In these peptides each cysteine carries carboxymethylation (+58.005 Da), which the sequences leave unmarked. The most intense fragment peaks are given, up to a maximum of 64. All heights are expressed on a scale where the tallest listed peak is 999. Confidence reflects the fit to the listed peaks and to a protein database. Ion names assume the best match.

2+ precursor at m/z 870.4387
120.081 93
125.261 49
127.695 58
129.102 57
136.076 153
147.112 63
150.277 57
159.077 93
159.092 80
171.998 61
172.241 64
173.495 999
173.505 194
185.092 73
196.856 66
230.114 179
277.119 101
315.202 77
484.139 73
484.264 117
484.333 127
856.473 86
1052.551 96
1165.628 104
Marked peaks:
y1 +K	147.112
y8	1052.551
y9 +I	1165.628
b2 +TG	159.077
b3 +A	230.114
y1-H2O	129.102
imm. Y	136.076
imm. W	159.092
Best candidate: TGAICAIDYTWNLLK (confidence 90%)
Formula: C79H122N18O24S; Monoisotopic mass: 1738.8600 Da; Precursor error: +1.6 ppm; Explained intensity: 26%; Backbone bonds with an ion: 5 of 14; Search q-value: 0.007; From protein: Tyrosine-protein phosphatase non-receptor type 12 (PTPN12, Q05209); Protein positions: 238-252; Organism: Homo sapiens; Residues whose order the peaks leave open: T1-G2, I4-A6, D8-L14

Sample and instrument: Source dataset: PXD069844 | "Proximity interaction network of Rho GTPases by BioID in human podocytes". Sample source (organism): Homo sapiens. Sample conditions: material: immortalized podocytes, streptavidin pulldown; treatment: BioID bait Rac1; genotype: nucleotide-free mutant. The proteins had been digested by trypsin. Spectrometer: Orbitrap Fusion.